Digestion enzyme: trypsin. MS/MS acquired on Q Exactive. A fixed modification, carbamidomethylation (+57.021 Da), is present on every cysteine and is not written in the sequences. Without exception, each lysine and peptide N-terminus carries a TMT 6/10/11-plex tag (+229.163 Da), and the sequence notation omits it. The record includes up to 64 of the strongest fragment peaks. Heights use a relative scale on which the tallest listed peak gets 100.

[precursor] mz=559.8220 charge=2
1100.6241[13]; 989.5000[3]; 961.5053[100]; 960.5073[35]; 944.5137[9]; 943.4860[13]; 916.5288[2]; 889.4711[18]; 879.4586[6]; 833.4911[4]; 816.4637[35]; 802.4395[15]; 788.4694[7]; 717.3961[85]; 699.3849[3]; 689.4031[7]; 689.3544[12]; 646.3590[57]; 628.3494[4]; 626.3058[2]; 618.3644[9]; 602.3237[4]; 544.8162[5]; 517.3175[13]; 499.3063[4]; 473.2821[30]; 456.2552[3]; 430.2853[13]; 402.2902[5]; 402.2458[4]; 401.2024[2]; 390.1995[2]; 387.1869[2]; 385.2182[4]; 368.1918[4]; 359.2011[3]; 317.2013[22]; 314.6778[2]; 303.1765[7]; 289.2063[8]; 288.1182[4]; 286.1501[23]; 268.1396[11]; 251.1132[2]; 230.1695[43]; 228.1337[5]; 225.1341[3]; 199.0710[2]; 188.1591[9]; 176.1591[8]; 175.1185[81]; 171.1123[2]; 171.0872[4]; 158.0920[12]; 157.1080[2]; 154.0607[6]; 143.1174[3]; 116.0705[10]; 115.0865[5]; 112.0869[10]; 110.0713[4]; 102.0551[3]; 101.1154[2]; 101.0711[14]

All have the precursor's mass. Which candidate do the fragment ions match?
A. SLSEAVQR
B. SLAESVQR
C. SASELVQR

A: SLSEAVQR. Ion types: b and y; matched: 14 for A, 10 for B and 8 for C.

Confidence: firm, 99%
Peaks accounted for:
Imm-Q	101.0711
Imm-E	102.0551
Imm-R-NH3	112.0869
int AV-CO	143.1174
y1-H2O	157.1080
y1-NH3	158.0920
int AV	171.1123
y1	175.1185
int VQ	228.1337
cleaved tag	230.1695
y2-NH3	286.1501
int SEA	288.1182
a1	289.2063
y2	303.1765
b1	317.2013
y3-NH3	385.2182
int SEAV	387.1869
int LSEA	401.2024
y3	402.2458
a2	402.2902
b2	430.2853
y4-NH3	456.2552
y4	473.2821
b3-H2O	499.3063
b3	517.3175
y5	602.3237
a4	618.3644
b4-H2O	628.3494
b4	646.3590
y6	689.3544
a5	689.4031
b5-H2O	699.3849
b5	717.3961
a6	788.4694
y7	802.4395
b6	816.4637
a7	916.5288
b7	944.5137